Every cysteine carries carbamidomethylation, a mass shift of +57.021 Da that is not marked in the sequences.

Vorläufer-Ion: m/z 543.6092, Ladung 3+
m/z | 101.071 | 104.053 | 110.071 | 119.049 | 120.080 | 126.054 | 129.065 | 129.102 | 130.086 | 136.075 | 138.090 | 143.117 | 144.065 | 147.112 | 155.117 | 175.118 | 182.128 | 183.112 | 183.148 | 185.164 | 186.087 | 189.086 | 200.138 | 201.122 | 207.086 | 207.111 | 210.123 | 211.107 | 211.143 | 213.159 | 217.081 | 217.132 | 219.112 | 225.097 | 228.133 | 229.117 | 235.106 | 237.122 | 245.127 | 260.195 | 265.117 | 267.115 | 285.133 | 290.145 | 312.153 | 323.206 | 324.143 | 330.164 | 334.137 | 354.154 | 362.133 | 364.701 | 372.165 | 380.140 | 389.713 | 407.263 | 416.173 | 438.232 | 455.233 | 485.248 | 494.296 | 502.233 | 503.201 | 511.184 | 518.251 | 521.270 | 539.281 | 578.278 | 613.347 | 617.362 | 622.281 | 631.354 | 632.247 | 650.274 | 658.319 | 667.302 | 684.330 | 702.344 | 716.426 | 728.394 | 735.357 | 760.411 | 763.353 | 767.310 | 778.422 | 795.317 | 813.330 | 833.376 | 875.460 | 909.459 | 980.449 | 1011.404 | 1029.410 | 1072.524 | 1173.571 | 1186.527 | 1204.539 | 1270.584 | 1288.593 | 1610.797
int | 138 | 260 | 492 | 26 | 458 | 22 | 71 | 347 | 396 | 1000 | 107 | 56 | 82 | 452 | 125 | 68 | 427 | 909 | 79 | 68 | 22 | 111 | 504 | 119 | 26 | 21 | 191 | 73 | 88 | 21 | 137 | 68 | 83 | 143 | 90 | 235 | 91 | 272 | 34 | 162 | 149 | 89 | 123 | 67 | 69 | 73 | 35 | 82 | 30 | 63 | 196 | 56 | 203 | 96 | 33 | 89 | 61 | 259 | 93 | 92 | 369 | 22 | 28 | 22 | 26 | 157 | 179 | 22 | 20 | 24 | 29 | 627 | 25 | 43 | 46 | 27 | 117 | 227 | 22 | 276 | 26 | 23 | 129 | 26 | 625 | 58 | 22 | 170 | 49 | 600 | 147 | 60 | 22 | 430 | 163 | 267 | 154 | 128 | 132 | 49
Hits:
#1 QVLDTYMFHSFLK, very high
Modified residues: none
Elemental formula: C77H113N17O20S
Error: -0.7 ppm
Explained intensity: 74%
Bond coverage: 11 of 12
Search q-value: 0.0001
Protein match: DENN domain-containing protein 3 (DENND3, A2RUS2)
Organism: Homo sapiens
Fragment annotation:
mz,ion
147.112,y1 +K
260.195,y2 +L
407.263,y3 +F
494.296,y4 +S
631.354,y5 +H
778.422,y6 +F
389.713,y6++
909.459,y7 +M
455.233,y7++
1072.524,y8 +Y
1173.571,y9 +T
1288.593,y10 +D
228.133,b2 +QV
129.102,y1-H2O
130.086,y1-NH3
613.347,y5-H2O
760.411,y6-H2O
578.278,y9-H2O++
1270.584,y10-H2O
210.123,b2-H2O
211.107,b2-NH3
323.206,b3-H2O
438.232,b4-H2O
539.281,b5-H2O
702.344,b6-H2O
833.376,b7-H2O
980.449,b8-H2O
1204.539,b10-H2O
101.071,a1
200.138,a2
185.164,int(VL-CO)
189.086,int(DT-CO)
201.122,int(LD-CO)
207.086,int(HS-H2O)
207.111,int(SF-CO)
213.159,int(VL)
217.081,int(DT)
225.097,int(HS)
229.117,int(LD)
235.106,int(SF)
237.122,int(TY-CO)
265.117,int(TY)
285.133,int(FH)
312.153,int(LDT-H2O)
330.164,int(LDT)
354.154,int(FHS-H2O)
362.133,int(DTY-H2O)
372.165,int(FHS)
380.140,int(DTY)
416.173,int(MFH)
485.248,int(HSFL)
503.201,int(MFHS)
511.184,int(DTYM)
104.053,immonium M
110.071,immonium H
120.080,immonium F
136.075,immonium Y

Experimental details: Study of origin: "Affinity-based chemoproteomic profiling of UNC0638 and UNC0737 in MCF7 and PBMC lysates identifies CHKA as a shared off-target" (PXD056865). Organism(s): Homo sapiens. Sample conditions: strain: peripheral blood mononuclear cells; material: whole cell lysate; extract: affinity pull-down on immobilised UNC0965 (biotinylated UNC0638). enzyme=trypsin. Tandem mass spectra were obtained on Q Exactive. The peak lists were processed by MaxQuant, which moves fragments of known charge to their 1+ m/z.